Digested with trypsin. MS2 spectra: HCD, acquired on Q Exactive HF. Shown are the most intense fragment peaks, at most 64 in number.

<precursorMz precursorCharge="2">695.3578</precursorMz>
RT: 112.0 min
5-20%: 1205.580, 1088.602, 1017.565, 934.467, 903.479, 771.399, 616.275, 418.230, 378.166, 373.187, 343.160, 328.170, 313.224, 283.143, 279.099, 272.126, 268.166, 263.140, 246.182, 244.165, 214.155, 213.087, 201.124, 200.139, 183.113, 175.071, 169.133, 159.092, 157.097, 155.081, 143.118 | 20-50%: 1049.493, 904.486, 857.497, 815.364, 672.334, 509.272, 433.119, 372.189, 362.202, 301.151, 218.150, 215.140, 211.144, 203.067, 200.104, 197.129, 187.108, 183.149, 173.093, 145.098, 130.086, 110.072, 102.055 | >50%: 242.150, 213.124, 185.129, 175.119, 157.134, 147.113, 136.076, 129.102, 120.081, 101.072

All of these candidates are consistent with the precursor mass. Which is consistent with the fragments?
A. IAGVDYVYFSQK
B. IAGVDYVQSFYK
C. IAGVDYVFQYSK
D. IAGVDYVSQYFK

A, which is IAGVDYVYFSQK. The b and y ions that match come to 10 for A, 8 for B, 8 for C and 8 for D.

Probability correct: 99%
What each peak is:
y1: 147.113
y3: 362.202
y4: 509.272
y5: 672.334
y6: 771.399
y7: 934.467
y8: 1049.493
y10: 1205.580
b2: 185.129
b3: 242.150
y1-18: 129.102
y1-17: 130.086
a2: 157.134
a3: 214.155
internal GVD: 272.126
internal AGVD: 343.160
internal VDY: 378.166
imm Q: 101.072
imm F: 120.081
imm Y: 136.076
Further peaks fit a co-eluting peptide: TAQAIADSVLAEAK (2+, m/z 694.38): b2 173.093, y2 218.150, b3 301.151, b4 372.189, y4 418.230, y9 903.479